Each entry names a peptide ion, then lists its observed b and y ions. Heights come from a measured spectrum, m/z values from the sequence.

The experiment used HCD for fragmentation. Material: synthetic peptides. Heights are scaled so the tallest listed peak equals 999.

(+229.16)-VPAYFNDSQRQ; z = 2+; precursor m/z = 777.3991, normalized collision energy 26
(329.239,609) "b1"
(497.328,30) "b3"
(518.268,180) "y4"
(613.283,80) "y10(2+)"
(633.295,10) "y5"
(660.392,40) "b4"
(704.365,90) "b10(2+)"
(747.338,20) "y6"
(807.460,20) "b5"
(894.406,40) "y7"
(921.503,20) "b6"
(1036.530,150) "b7"
(1057.470,30) "y8"
(1123.562,20) "b8"
(1128.507,20) "y9"
(1225.560,999) "y10"
(1251.621,20) "b9"

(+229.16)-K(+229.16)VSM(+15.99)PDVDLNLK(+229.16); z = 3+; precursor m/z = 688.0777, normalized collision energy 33
(294.218,115) "b1(2+)"
(343.752,179) "b2(2+)"
(376.276,730) "y1"
(387.268,448) "b3(2+)"
(460.786,525) "b4(2+)"
(489.360,474) "y2"
(509.312,13) "b5(2+)"
(566.825,999) "b6(2+)"
(571.835,154) "y8(2+)"
(587.428,90) "b1"
(603.403,819) "y3"
(616.360,269) "b7(2+)"
(645.352,13) "y9(2+)"
(673.873,960) "b8(2+)"
(686.497,64) "b2"
(716.487,628) "y4"
(730.415,192) "b9(2+)"
(787.437,179) "b10(2+)"
(831.514,448) "y5"
(843.979,51) "b11(2+)"
(920.564,243) "b4"
(930.582,307) "y6"
(1045.609,64) "y7"
(1132.644,13) "b6"
(1142.662,243) "y8"
(1376.729,13) "y10"

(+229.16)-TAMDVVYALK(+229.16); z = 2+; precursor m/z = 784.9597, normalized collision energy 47
(331.218,340) "b1"
(376.276,270) "y1"
(402.255,280) "b2"
(489.360,110) "y2"
(533.295,110) "b3"
(560.397,90) "y3"
(648.322,999) "b4"
(723.460,60) "y4"
(747.391,240) "b5"
(822.529,20) "y5"
(846.459,110) "b6"
(1009.523,30) "b7"

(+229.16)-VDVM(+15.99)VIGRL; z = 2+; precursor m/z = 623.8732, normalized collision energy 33
(329.239,500) "b1"
(444.266,999) "b2"
(543.334,500) "b3"
(558.326,250) "b8(2+)"
(690.369,250) "b4"
(789.438,250) "b5"
(803.481,250) "y7"

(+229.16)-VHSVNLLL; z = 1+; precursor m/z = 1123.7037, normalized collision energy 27
(329.239,130) "b1"
(466.298,400) "b2"
(553.330,320) "b3"
(652.398,460) "b4"
(766.441,470) "b5"
(795.472,360) "y7"
(879.525,909) "b6"
(992.609,999) "b7"

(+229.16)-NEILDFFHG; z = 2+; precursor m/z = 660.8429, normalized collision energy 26
(213.098,539) "y2"
(344.213,10) "b1"
(360.167,110) "y3"
(473.256,40) "b2"
(507.235,180) "y4"
(586.340,80) "b3"
(622.262,30) "y5"
(623.327,470) "b8(2+)"
(699.424,80) "b4"
(735.346,20) "y6"
(814.451,559) "b5"
(848.430,30) "y7"
(961.519,509) "b6"
(1108.588,999) "b7"

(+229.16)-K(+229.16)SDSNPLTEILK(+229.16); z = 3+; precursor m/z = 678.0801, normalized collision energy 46
(294.218,30) "b1(2+)"
(337.734,30) "b2(2+)"
(376.276,569) "y1"
(395.247,809) "b3(2+)"
(438.763,210) "b4(2+)"
(489.360,509) "y2"
(495.785,999) "b5(2+)"
(544.311,360) "b6(2+)"
(600.853,90) "b7(2+)"
(602.444,200) "y3"
(651.377,20) "b8(2+)"
(715.898,10) "b9(2+)"
(731.486,100) "y4"
(789.487,160) "b3"
(832.534,170) "y5"
(876.519,40) "b4"
(990.562,270) "b5"
(1042.671,30) "y7"
(1087.615,10) "b6"

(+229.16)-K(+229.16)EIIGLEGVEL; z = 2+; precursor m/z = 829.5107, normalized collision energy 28
(261.145,50) "y2"
(500.334,70) "b5(2+)"
(546.277,30) "y5"
(556.876,160) "b6(2+)"
(587.428,20) "b1"
(621.397,410) "b7(2+)"
(649.908,609) "b8(2+)"
(699.442,999) "b9(2+)"
(763.963,869) "b10(2+)"
(942.639,80) "b4"
(999.660,20) "b5"
(1112.744,50) "b6"
(1241.787,40) "b7"
(1298.808,30) "b8"
(1397.877,40) "b9"

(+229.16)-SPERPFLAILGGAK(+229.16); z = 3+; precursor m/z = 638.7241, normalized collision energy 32
(317.202,300) "b1"
(350.203,400) "b4(2+)"
(376.276,200) "y1"
(504.334,300) "y3"
(528.806,100) "b7(2+)"
(561.356,999) "y4"
(564.324,300) "b8(2+)"
(620.866,599) "b9(2+)"
(674.440,400) "y5"
(677.408,500) "b10(2+)"
(705.919,100) "b11(2+)"
(799.485,200) "y13(2+)"

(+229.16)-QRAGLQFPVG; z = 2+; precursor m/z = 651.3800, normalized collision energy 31
(175.108,60) "y2"
(272.160,879) "y3"
(378.240,40) "b5(2+)"
(419.229,230) "y4"
(442.269,879) "b6(2+)"
(514.330,30) "b2"
(515.803,999) "b7(2+)"
(564.330,639) "b8(2+)"
(613.864,490) "b9(2+)"
(755.473,190) "b5"
(883.531,649) "b6"
(1030.599,849) "b7"